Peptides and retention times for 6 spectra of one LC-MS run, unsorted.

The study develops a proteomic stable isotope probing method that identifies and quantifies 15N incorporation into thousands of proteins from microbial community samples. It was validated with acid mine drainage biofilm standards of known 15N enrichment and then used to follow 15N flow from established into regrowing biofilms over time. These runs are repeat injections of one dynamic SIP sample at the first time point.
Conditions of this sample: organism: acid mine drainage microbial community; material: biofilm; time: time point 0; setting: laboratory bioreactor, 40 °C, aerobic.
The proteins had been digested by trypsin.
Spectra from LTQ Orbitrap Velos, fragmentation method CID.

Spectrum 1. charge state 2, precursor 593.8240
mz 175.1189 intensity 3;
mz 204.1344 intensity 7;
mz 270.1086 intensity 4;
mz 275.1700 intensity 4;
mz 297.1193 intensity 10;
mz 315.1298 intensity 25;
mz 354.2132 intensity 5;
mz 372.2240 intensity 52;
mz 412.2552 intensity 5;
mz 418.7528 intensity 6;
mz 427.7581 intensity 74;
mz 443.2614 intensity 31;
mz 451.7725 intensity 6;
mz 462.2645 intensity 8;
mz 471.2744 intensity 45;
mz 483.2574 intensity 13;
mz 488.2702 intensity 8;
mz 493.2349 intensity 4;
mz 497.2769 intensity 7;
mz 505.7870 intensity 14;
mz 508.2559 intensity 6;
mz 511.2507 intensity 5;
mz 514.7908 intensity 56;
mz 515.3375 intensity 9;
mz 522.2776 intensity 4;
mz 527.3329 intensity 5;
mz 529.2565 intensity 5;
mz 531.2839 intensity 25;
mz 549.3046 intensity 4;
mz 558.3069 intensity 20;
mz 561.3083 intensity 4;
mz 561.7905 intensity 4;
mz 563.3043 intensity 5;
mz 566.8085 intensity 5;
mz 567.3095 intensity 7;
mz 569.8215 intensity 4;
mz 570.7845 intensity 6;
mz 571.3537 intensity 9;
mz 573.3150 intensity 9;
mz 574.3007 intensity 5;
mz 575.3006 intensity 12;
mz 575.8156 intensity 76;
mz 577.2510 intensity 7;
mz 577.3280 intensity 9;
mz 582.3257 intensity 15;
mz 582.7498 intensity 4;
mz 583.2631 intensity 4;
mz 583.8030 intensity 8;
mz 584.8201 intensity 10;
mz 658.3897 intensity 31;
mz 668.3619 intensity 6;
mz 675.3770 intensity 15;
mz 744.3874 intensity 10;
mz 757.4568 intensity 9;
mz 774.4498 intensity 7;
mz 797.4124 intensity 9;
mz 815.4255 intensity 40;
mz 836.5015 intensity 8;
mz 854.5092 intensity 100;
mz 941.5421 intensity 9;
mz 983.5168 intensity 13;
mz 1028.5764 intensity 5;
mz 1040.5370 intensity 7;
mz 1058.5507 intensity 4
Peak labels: 204.13: y2+ | 275.17: y3+ | 372.22: y4+ | 443.26: y5+ | 571.35: y6+ | 658.39: y7+ | 757.46: y8+ | 854.51: y9+ | 427.76: y9++ | 941.54: y10+ | 471.27: y10++ | 1028.58: y11+ | 514.79: y11++ | 558.31: y12++ | 529.26: b6+ | 744.39: b8+ | 815.43: b9+ | 983.52: b11+ | 1040.54: b12+ | 354.21: y4-H2O+ | 836.50: y9-H2O+ | 418.75: y9-H2O++ | 462.26: y10-H2O++ | 505.79: y11-H2O++ | 549.30: y12-H2O++ | 315.13: b4-H2O+ | 511.25: b6-H2O+ | 797.41: b9-H2O+ | 483.26: b11-H2O++ | 584.82: precursor-H2O++ | 412.26: internal-PVSK
Call: ASSSPVSKAPAGK
How sure: 99%
RT (min): 25.5

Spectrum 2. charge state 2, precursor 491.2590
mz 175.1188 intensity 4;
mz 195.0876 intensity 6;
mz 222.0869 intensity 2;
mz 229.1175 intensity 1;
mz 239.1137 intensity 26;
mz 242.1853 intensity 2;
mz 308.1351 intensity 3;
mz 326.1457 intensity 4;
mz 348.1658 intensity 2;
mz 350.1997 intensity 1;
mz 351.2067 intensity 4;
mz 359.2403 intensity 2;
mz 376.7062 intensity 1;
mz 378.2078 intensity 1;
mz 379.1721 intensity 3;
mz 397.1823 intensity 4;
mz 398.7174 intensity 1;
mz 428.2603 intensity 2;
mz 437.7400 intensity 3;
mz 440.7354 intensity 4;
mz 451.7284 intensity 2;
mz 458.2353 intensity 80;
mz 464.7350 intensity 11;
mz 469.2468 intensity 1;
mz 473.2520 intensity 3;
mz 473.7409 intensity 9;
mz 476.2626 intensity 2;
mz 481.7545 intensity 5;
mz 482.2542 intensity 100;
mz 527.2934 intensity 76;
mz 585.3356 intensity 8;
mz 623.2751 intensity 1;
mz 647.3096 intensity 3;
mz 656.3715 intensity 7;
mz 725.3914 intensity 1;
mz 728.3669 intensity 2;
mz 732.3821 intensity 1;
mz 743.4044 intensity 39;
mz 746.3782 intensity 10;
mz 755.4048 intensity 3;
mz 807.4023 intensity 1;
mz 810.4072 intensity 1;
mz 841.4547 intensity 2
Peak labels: 175.12: y1+ | 359.24: y3+ | 585.34: y5+ | 656.37: y6+ | 743.40: y7+ | 440.74: y8++ | 239.11: b2+ | 326.15: b3+ | 397.18: b4+ | 623.28: b6+ | 807.40: b8+ | 725.39: y7-H2O+ | 308.14: b3-H2O+ | 379.17: b4-H2O+ | 482.25: precursor-H2O++
Call: THSAPEAIR
How sure: 99%
RT (min): 29.7

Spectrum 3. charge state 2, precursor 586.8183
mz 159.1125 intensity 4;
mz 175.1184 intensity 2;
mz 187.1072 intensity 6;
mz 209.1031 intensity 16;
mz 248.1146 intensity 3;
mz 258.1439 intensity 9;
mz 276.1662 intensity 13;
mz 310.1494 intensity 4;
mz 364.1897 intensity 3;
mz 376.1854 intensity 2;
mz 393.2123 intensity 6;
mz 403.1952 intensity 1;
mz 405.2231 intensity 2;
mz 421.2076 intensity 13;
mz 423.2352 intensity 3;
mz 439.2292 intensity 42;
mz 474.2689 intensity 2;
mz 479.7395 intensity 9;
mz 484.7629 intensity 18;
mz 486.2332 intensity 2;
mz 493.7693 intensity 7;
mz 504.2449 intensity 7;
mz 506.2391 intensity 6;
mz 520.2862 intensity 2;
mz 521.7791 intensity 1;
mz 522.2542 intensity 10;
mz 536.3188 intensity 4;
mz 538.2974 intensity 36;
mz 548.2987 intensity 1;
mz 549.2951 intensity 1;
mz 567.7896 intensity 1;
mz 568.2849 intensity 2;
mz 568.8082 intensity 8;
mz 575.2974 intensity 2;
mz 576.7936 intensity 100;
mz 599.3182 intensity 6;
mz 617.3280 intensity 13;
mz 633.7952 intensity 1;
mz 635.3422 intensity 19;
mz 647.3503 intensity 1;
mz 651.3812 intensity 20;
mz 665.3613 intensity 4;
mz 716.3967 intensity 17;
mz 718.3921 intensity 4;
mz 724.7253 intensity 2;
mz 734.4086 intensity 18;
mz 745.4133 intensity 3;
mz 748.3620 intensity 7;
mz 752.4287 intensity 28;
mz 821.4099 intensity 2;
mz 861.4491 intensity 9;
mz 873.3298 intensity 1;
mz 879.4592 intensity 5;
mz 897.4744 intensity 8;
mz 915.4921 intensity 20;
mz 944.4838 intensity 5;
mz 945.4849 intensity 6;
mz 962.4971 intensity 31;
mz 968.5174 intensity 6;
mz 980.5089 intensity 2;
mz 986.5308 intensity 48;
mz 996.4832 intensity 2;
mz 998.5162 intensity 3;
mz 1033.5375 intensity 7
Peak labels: 175.12: y1+ | 276.17: y2+ | 439.23: y3+ | 538.30: y4+ | 651.38: y5+ | 752.43: y6+ | 915.49: y7+ | 986.53: y8+ | 493.77: y8++ | 187.11: b2+ | 258.14: b3+ | 421.21: b4+ | 522.25: b5+ | 635.34: b6+ | 734.41: b7+ | 897.47: b8+ | 998.52: b9+ | 520.29: y4-H2O+ | 968.52: y8-H2O+ | 484.76: y8-H2O++ | 403.20: b4-H2O+ | 504.24: b5-H2O+ | 617.33: b6-H2O+ | 716.40: b7-H2O+ | 879.46: b8-H2O+ | 980.51: b9-H2O+ | 159.11: a2+ | 393.21: a4+
Call: SVAYTLVYTR
How sure: 99%
RT (min): 63.4

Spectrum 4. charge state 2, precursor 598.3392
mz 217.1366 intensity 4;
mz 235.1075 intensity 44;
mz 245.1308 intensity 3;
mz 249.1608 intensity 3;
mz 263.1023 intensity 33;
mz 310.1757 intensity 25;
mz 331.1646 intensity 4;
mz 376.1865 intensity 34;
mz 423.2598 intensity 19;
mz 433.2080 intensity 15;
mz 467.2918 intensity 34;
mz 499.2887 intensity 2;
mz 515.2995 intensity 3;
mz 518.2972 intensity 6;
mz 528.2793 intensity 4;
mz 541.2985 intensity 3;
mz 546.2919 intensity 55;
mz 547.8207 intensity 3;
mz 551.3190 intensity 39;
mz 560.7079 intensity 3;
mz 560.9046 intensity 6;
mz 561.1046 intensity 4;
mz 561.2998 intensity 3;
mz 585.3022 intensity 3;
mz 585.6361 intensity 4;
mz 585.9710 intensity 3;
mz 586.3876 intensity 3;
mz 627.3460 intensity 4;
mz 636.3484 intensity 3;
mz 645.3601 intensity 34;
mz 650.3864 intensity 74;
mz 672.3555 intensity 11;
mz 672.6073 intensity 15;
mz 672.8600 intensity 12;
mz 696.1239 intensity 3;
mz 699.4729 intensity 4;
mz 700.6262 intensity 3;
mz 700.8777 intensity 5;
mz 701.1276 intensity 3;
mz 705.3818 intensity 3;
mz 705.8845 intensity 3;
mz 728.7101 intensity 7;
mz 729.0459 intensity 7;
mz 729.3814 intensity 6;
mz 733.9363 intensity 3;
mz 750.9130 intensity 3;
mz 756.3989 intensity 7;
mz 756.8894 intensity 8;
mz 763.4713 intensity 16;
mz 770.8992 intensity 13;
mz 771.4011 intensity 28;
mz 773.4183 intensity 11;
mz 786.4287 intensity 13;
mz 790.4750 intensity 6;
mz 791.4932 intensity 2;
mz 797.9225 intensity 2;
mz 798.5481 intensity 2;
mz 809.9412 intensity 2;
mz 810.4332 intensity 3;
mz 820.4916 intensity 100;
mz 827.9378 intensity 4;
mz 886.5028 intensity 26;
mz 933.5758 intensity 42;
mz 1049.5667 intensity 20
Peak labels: 310.18: y2+ | 423.26: y3+ | 551.32: y4+ | 650.39: y5+ | 763.47: y6+ | 820.49: y7+ | 933.58: y8+ | 467.29: y8++ | 263.10: b2+ | 376.19: b3+ | 433.21: b4+ | 546.29: b5+ | 645.36: b6+ | 773.42: b7+ | 886.50: b8+ | 1049.57: b9+ | 528.28: b5-H2O+ | 627.35: b6-H2O+ | 756.40: b7-NH3+ | 235.11: a2+ | 518.30: a5+
Call: DFLGIVQIYK
How sure: 99%
RT (min): 93.7

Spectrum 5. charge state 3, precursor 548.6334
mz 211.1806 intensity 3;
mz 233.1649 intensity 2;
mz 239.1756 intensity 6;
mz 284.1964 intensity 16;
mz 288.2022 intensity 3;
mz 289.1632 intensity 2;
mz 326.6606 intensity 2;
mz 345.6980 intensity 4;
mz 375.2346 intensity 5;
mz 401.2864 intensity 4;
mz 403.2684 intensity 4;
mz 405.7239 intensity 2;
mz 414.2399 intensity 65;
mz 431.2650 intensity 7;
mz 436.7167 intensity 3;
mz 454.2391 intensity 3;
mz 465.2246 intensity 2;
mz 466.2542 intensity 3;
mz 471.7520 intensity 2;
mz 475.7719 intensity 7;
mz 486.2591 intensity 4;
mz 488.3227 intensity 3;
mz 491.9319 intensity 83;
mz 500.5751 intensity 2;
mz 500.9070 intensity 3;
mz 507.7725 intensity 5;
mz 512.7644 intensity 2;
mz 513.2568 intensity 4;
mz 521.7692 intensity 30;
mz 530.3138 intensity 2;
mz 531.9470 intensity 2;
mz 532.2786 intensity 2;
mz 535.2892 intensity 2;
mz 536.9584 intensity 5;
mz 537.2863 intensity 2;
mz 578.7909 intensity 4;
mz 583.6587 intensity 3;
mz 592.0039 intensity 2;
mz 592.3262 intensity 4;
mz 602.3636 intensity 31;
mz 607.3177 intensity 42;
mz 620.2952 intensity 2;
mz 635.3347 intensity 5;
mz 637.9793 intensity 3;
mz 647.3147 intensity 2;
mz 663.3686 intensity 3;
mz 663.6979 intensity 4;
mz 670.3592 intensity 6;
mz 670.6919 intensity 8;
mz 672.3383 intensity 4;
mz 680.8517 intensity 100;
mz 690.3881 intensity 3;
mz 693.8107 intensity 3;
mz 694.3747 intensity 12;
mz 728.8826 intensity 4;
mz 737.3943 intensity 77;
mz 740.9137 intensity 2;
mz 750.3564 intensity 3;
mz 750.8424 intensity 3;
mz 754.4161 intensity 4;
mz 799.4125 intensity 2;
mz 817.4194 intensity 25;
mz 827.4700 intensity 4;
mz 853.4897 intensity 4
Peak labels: 288.20: y2+ | 375.23: y3+ | 488.32: y4+ | 602.36: y6+ | 827.47: y8+ | 414.24: y8++ | 471.75: y9++ | 607.32: y11++ | 680.85: y12++ | 454.24: y12+++ | 737.39: y13++ | 491.93: y13+++ | 284.20: b3+ | 431.27: b4+ | 817.42: b7+ | 521.77: b9++ | 578.79: b11++ | 635.33: b12++ | 405.72: y8-NH3++ | 672.34: y12-NH3++ | 728.88: y13-NH3++ | 799.41: b7-H2O+ | 512.76: b9-H2O++ | 513.26: b9-NH3++ | 403.27: a4+
Call: GILFDRDPQGGLSLR
How sure: 99%
RT (min): 76.4

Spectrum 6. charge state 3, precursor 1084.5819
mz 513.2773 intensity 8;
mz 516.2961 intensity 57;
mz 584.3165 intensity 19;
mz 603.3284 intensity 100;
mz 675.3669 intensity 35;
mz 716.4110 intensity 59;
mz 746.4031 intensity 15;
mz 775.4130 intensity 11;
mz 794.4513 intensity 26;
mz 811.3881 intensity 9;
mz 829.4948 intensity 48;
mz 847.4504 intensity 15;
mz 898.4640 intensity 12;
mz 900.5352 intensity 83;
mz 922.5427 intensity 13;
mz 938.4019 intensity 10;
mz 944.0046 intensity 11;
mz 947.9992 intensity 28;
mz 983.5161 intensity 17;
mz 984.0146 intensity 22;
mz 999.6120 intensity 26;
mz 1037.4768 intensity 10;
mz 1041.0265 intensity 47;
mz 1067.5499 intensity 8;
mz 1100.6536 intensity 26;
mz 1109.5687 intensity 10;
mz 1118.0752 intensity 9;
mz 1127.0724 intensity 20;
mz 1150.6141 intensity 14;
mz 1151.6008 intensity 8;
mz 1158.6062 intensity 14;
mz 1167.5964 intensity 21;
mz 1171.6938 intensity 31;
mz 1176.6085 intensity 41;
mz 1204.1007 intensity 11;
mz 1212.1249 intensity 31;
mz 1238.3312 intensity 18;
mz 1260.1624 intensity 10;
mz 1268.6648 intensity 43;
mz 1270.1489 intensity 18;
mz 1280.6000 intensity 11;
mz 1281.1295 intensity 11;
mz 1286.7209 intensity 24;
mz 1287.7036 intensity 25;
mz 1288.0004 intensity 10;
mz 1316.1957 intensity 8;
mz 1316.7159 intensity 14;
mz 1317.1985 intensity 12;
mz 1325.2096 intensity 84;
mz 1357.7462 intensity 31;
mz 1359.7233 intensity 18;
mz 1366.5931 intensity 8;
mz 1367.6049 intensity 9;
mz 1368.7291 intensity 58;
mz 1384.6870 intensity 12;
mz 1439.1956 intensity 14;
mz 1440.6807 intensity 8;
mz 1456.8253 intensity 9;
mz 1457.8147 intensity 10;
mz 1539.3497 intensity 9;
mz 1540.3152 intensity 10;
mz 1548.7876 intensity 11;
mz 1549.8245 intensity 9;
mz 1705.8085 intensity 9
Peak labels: 516.30: y4+ | 603.33: y5+ | 716.41: y6+ | 829.49: y7+ | 900.54: y8+ | 999.61: y9+ | 1100.65: y10+ | 1171.69: y11+ | 1286.72: y12+ | 1357.75: y13+ | 1456.83: y14+ | 513.28: b5+ | 584.32: b6+ | 794.45: b8+ | 922.54: b9+ | 898.46: b17++ | 948.00: b18++ | 983.52: b19++ | 1041.03: b20++ | 1127.07: b22++ | 1176.61: b23++ | 1212.12: b24++ | 1268.66: b25++ | 1325.21: b26++ | 1368.73: b27++ | 1067.55: b21-H2O++ | 1118.08: b22-H2O++ | 1167.60: b23-H2O++ | 1260.16: b25-NH3++ | 1316.20: b26-H2O++ | 1359.72: b27-H2O++ | 984.01: b19++ isotope
Call: AVADRAPLKGQELTSEEVADATVALLSPLMR
How sure: 99%
RT (min): 110.3